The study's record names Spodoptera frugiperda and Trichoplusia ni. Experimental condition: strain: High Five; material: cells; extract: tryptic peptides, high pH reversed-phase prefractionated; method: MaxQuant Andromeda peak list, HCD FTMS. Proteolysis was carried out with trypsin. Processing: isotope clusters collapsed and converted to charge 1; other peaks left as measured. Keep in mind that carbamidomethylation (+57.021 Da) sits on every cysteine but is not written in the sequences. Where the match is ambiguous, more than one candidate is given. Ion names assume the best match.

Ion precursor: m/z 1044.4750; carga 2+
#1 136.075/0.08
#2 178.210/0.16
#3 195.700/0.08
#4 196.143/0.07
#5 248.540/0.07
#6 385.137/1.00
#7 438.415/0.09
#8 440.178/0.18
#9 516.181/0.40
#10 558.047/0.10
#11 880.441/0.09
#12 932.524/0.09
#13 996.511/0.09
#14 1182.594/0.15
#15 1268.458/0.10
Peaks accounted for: 996.511 [y9] | 1182.594 [y11] | 385.137 [b4] | 516.181 [b5] | 932.524 [y9-CH4SO] | 136.075 [imm Y]
Peptide candidates:
  (pyro)-QTDGMYQVDAPELLHAM(ox)IG: 0.60
Measured neutral mass: 2086.935 Da